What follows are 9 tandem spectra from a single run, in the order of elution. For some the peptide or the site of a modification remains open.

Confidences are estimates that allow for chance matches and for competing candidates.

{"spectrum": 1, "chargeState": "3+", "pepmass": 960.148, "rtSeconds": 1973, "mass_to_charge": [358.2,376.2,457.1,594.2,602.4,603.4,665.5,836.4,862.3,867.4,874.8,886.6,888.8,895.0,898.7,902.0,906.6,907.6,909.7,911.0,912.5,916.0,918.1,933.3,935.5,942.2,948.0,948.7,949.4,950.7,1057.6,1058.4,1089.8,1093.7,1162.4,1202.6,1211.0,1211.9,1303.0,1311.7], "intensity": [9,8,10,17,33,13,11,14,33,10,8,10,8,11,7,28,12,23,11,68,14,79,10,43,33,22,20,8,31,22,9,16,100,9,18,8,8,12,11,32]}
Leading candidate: [+229.1629]-QVHAGNLPPSFSEGSGGSRT[+79.9663]PEK[+229.1629] selected as M+1
Estimated confidence: uncertain
Other candidates: [+229.1629]-QVHAGNLPPSFS[+79.9663]EGSGGSRTPEK[+229.1629] selected as M+1 - outside chance; [+229.1629]-QVHAGNLPPSFSEGS[+79.9663]GGSRTPEK[+229.1629] selected as M+1 - outside chance; [+229.1629]-QVHAGNLPPS[+79.9663]FSEGSGGSRTPEK[+229.1629] selected as M+1 - outside chance
These differ only in where the modification sits.
Fragment ions (first sequence): [(358.2, "b(1)"), (376.2, "y(1)"), (457.1, "b(2)"), (594.2, "b(3)"), (602.4, "y(3)"), (603.4, "y(3) M+1"), (665.5, "b(4)"), (836.4, "b(6)"), (867.4, "y(15)-H3PO4^2"), (888.8, "b(16)-H2O^2"), (907.6, "y(15)-H2O^2"), (916.0, "y(16)-H3PO4^2 or y(15)^2"), (949.4, "b(7)"), (1089.8, "b(20)-H3PO4^2"), (1093.7, "y(20)-H3PO4^2"), (1162.4, "y(21)-H3PO4^2"), (1211.0, "y(21)^2"), (1211.9, "y(22)-H3PO4^2")]

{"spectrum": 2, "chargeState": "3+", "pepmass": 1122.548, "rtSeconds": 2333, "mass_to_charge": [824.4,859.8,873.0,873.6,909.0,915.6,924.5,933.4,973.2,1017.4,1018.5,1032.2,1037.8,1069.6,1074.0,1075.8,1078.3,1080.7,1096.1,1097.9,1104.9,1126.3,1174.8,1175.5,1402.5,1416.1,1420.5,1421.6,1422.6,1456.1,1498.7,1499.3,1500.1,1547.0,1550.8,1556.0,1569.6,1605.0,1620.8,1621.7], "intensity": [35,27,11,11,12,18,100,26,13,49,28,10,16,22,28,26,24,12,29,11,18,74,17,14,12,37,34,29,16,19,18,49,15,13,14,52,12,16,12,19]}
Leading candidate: [+229.1629]-QATVSWDSGGSDEAPPK[+229.1629]PSRPGYPS[+79.9663]PR selected as M+1
Estimated confidence: favoured
Other candidates: [+229.1629]-QATVSWDSGGSDEAPPK[+229.1629]PS[+79.9663]RPGYPSPR selected as M+1 - outside chance
These differ only in where the modification sits.
Protein's organism: Homo sapiens
Fragment ions (first sequence): [(824.4, "y(12)^2 or y(13)-H3PO4^2"), (859.8, "b(15)^2 or y(14)-H3PO4^2"), (873.0, "y(13)^2"), (973.2, "y(15)^2"), (1017.4, "b(7)"), (1018.5, "b(7) M+1"), (1074.0, "y(17)^2"), (1174.8, "y(20)^2"), (1402.5, "b(12)-H2O"), (1420.5, "b(12)"), (1421.6, "b(12) M+1"), (1547.0, "b(26)-H3PO4^2 or b(25)^2"), (1550.8, "y(11)"), (1620.8, "b(14)")]

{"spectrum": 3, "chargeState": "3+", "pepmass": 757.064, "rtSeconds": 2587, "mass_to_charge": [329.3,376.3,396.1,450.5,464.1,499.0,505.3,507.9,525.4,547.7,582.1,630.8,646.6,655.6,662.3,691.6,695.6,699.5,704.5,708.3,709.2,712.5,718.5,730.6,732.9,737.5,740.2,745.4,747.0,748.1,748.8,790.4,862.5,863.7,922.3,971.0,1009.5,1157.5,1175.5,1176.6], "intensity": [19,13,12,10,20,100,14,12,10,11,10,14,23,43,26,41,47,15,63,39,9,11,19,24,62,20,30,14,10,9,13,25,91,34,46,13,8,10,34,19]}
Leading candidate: [+229.1629]-VPVHQHS[+79.9663]PSEPFLEK[+229.1629]
Estimated confidence: secure
Other candidates: -
Modified residues: a TMT 6/10/11-plex tag on the N-terminus, phosphorylation on S7 and a TMT 6/10/11-plex tag on K15; Protein's organism: Homo sapiens
Fragment ions: [(329.3, "b(1)"), (376.3, "y(1)"), (499.0, "b(7)-H3PO4^2"), (505.3, "y(2)"), (525.4, "b(3)"), (547.7, "b(7)^2 or b(8)-H3PO4^2"), (630.8, "b(9)-H2O^2"), (655.6, "b(10)-H3PO4^2"), (662.3, "b(4)"), (691.6, "y(10)-H3PO4^2"), (704.5, "b(10)^2"), (740.2, "y(10)^2"), (790.4, "b(5)"), (862.5, "y(5)"), (922.3, "y(13)^2"), (971.0, "y(14)^2"), (1157.5, "y(8)-H2O"), (1175.5, "y(8)"), (1176.6, "y(8) M+1")]

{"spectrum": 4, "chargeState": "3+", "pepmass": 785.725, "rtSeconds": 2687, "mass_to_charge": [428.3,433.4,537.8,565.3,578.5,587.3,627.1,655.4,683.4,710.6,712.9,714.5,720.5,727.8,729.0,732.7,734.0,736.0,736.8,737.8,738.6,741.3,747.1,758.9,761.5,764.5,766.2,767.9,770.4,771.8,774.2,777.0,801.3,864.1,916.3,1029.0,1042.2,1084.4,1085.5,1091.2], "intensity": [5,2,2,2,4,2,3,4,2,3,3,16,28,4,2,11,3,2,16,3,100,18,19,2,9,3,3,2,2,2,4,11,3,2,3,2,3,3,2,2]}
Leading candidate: [+229.1629]-LAERSEVAAGGGS[+79.9663]WDDRLR selected as M+1
Estimated confidence: uncertain
Other candidates: [+229.1629]-LAERS[+79.9663]EVAAGGGSWDDRLR selected as M+1 - outside chance
These differ only in where the modification sits.
Fragment ions (first sequence): [(720.5, "y(13)^2"), (736.0, "y(14)-H3PO4^2"), (738.6, "b(13)-H2O^2"), (1084.4, "y(8)")]

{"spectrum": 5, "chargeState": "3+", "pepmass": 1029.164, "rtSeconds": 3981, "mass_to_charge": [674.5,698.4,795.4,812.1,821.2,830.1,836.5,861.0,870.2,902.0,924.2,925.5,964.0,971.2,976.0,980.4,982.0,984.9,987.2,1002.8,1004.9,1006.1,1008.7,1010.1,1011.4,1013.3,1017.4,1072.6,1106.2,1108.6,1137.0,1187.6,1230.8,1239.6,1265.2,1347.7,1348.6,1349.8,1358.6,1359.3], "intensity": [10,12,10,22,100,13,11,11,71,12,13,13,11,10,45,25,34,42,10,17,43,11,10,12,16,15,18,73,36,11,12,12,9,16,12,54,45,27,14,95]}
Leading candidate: [+229.1629]-VINAAHSFYN[+0.9840]GTTTLPISDEDRT[+79.9663]PR
Estimated confidence: favoured
Other candidates: -
Fragment ions: [(674.5, "b(10)^2"), (698.4, "b(5)"), (821.2, "y(15)-H3PO4^2"), (870.2, "y(15)^2"), (902.0, "b(15)-H2O^2"), (1239.6, "b(21)^2"), (1347.7, "b(10)"), (1348.6, "b(10) M+1"), (1358.6, "b(23)-H3PO4^2")]

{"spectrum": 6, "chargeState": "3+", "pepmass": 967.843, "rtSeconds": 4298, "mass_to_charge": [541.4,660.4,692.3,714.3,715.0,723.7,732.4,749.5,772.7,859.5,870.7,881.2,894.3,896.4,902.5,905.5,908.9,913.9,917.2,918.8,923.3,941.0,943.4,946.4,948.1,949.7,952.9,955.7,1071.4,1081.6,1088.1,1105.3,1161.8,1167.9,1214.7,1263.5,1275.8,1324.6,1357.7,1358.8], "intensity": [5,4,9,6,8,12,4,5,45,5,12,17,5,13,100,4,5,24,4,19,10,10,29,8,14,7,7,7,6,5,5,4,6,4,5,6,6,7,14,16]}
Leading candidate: [+229.1629]-AEYVPSTPSPVPPST[+79.9663]PLLSAHSK[+229.1629] selected as M+1
Estimated confidence: uncertain
Other candidates: [+229.1629]-AEYVPSTPSPVPPS[+79.9663]TPLLSAHSK[+229.1629] selected as M+1 - outside chance
These differ only in where the modification sits.
Fragment ions (first sequence): [(541.4, "y(8)^2"), (692.3, "b(4)"), (715.0, "y(11)-H2O^2"), (723.7, "y(12)-H3PO4^2 or y(11)^2"), (772.7, "y(12)^2"), (870.7, "y(14)^2"), (913.9, "y(15)^2 or y(16)-H3PO4^2"), (1081.6, "y(8)"), (1105.3, "y(19)^2"), (1161.8, "b(9)"), (1357.7, "b(11)")]

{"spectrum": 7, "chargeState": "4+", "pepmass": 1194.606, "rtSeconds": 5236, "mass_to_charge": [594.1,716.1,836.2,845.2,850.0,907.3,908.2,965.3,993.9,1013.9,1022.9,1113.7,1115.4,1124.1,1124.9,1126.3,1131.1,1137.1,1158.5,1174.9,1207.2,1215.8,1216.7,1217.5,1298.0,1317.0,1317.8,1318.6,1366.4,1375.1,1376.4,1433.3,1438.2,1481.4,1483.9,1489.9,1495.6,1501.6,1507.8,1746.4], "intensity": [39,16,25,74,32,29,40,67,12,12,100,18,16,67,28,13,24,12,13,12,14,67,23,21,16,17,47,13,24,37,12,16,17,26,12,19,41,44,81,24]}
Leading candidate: [+229.1629]-TVK[+229.1629]PVENK[+229.1629]DDDDSIADFLNS[+79.9663]DEEEDRVSLQNLK[+229.1629] selected as M+1
Estimated confidence: uncertain
Other candidates: [+229.1629]-TVK[+229.1629]PVENK[+229.1629]DDDDSIADFLNSDEEEDRVS[+79.9663]LQNLK[+229.1629] selected as M+1 - outside chance
These differ only in where the modification sits.
Fragment ions (first sequence): [(594.1, "y(8)^2"), (716.1, "y(10)^2"), (845.2, "y(12)^2"), (850.0, "b(9)^2"), (965.3, "b(11)^2"), (993.9, "y(15)-H3PO4^2 or y(24)-H3PO4^3"), (1022.9, "b(12)^2"), (1124.1, "y(17)-H3PO4^2"), (1158.5, "b(15)^2 or b(24)^3"), (1215.8, "b(16)^2"), (1298.0, "y(29)^3"), (1317.0, "y(21)-H3PO4^2"), (1366.4, "y(21)^2"), (1481.4, "y(23)^2"), (1489.9, "y(24)-H3PO4^2")]

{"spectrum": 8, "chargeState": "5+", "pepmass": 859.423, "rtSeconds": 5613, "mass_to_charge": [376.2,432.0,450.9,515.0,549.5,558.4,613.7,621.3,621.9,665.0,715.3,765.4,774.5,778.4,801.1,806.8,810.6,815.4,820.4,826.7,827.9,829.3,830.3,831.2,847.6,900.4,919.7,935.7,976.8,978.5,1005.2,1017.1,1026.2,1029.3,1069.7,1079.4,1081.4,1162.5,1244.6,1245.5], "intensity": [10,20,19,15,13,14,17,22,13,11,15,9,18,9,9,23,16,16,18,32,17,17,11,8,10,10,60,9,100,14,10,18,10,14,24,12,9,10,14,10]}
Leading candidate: [+229.1629]-DLTGVNAQSEPVASGWELASVNPEPVSSPTT[+79.9663]PPEYK[+229.1629] selected as M+1
Estimated confidence: uncertain
Other candidates: [+229.1629]-DLTGVNAQSEPVASGWELASVNPEPVSS[+79.9663]PTTPPEYK[+229.1629] selected as M+1 - outside chance; [+229.1629]-DLTGVNAQSEPVASGWELASVNPEPVSSPT[+79.9663]TPPEYK[+229.1629] selected as M+1 - outside chance
These differ only in where the modification sits.
Fragment ions (first sequence): [(376.2, "y(1)"), (621.3, "y(8)^2"), (665.0, "y(9)^2"), (715.3, "b(5)"), (765.4, "y(4)"), (829.3, "b(6)"), (830.3, "b(6) M+1"), (900.4, "b(7)"), (919.7, "y(14)^2"), (976.8, "y(15)^2 or y(16)-H3PO4^2"), (1026.2, "y(16)^2 or y(6)-NH3"), (1244.6, "b(10)"), (1245.5, "b(10) M+1")]

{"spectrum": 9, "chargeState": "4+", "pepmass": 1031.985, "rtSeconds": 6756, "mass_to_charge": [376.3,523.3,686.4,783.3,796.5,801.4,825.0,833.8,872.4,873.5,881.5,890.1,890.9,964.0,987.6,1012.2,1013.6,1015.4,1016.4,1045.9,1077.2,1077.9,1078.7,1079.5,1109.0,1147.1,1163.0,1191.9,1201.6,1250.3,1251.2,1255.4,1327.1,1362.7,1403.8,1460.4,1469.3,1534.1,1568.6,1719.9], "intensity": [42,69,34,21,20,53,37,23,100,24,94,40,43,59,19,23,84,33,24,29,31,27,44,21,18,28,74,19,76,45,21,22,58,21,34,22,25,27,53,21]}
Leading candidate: [+229.1629]-HDSEQDNS[+79.9663]DNNTIFVQGLGENVTIESVADYFK[+229.1629] selected as M+1
Estimated confidence: uncertain
Other candidates: [+229.1629]-HDS[+79.9663]EQDNSDNNTIFVQGLGENVTIESVADYFK[+229.1629] selected as M+1 - outside chance; [+229.1629]-HDSEQDNSDNNT[+79.9663]IFVQGLGENVTIESVADYFK[+229.1629] selected as M+1 - outside chance
These differ only in where the modification sits.
Protein's organism: Homo sapiens
Fragment ions (first sequence): [(376.3, "y(1)"), (523.3, "y(2)"), (686.4, "y(3)"), (783.3, "b(11)^2 or y(4)-H2O"), (801.4, "y(4)"), (833.8, "b(12)^2"), (872.4, "y(5)"), (873.5, "y(5) M+1"), (964.0, "b(14)^2"), (1013.6, "b(15)^2"), (1077.2, "b(16)^2"), (1163.0, "b(18)^2"), (1255.4, "b(20)^2"), (1403.8, "b(23)-H2O^2"), (1460.4, "b(24)-H2O^2"), (1469.3, "b(24)^2"), (1534.1, "b(25)^2"), (1568.6, "b(12)-H3PO4"), (1719.9, "b(29)^2")]

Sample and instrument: Derived from Homo sapiens. Recorded for this sample: strain: HEK293T; material: cells; extract: phosphopeptide enrichment (Fe-NTA); fraction: 6. Protease used: trypsin. Tandem mass spectra were obtained on Orbitrap Fusion Lumos by means of CID fragmentation. MS2 resolution: low (0.5 m/z tolerance).